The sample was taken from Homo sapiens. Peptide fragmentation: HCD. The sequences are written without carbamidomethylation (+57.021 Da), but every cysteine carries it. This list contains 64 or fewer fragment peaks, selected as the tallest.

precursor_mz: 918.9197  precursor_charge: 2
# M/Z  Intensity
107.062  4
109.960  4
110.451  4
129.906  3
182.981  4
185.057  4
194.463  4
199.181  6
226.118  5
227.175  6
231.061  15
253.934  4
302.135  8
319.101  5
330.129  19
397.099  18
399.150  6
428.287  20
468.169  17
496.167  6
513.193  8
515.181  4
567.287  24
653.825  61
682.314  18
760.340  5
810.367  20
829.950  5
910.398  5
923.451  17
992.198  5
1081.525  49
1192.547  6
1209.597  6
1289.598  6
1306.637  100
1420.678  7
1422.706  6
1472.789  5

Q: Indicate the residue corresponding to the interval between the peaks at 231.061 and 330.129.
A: A residue mass of 99.068, that of valine (V), matches the observed gap of 99.068.

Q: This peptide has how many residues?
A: The peptide is 17 residues long.

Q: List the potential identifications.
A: N(deam)DVSNPQGTLQDGTSRF, probability 0.99

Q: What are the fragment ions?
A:
internal-PQ	226.118
b2	231.061
a3	302.135
b3	330.129
b4-H2O	399.150
b5-H2O	513.193
y5	567.287
y12++	653.825
y6	682.314
y7	810.367
parent-NH3++	910.398
y8	923.451
y10	1081.525
y11-NH3	1192.547
y12-NH3	1289.598
y12	1306.637
y13	1420.678

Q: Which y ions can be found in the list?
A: y5, y6, y7, y8, y10, y12 and y13.

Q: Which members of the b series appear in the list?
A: b2 and b3.

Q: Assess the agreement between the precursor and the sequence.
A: -2.0 ppm, based on a calculated m/z of 918.9216.

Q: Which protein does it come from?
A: Alcohol dehydrogenase 1A (ADH1A, P07327), residues 115 to 131.